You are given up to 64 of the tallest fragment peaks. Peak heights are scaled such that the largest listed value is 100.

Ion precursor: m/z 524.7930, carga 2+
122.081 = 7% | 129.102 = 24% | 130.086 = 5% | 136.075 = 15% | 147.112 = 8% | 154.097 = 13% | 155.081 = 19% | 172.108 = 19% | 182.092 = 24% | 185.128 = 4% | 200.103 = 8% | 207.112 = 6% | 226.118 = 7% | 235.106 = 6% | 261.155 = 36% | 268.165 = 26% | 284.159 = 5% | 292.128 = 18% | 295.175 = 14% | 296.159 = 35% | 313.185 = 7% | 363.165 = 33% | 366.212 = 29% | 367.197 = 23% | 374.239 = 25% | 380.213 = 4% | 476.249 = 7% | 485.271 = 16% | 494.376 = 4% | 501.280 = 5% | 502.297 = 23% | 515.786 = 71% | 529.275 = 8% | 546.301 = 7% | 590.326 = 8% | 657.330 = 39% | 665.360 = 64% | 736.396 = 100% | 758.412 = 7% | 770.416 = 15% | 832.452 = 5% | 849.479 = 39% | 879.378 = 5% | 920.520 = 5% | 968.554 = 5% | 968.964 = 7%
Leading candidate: QAIAYQINK
Probability: 0.99
Chemical formula: C47H77N13O14; Monoisotopic mass: 1047.5713 Da; Matched intensity: 85%; Bonds covered: 8 of 8; Source protein: Annexin (SS50377_24251, A0A9P8RZ75); Residues: 253-261; Taxon: Spironucleus salmonicida; Stretches of unproven order: none
Labelled peaks: y(1)-H2O = 129.102 | y(1)-NH3 = 130.086 | imm(Y) = 136.075 | y(1) = 147.112 | a(2) = 172.108 | b(2)-H2O = 182.092 | int(AI) = 185.128 | b(2) = 200.103 | int(AY-CO) = 207.112 | int(AY) = 235.106 | y(2) = 261.155 | int(YQ) = 292.128 | b(3)-H2O = 295.175 | b(3)-NH3 = 296.159 | b(3) = 313.185 | int(AYQ) = 363.165 | b(4)-H2O = 366.212 | b(4)-NH3 = 367.197 | y(3) = 374.239 | int(IAYQ) = 476.249 | y(4)-NH3 = 485.271 | y(4) = 502.297 | precursor-H2O²⁺ = 515.786 | b(5)-H2O = 529.275 | b(6)-H2O = 657.330 | y(5) = 665.360 | y(6) = 736.396 | b(7)-H2O = 770.416 | y(7)-NH3 = 832.452 | y(7) = 849.479 | y(8) = 920.520

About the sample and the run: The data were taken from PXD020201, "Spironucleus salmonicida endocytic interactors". The sample was taken from Spironucleus salmonicida. Digestion was done with trypsin. Acquisition was done on Orbitrap Fusion Lumos.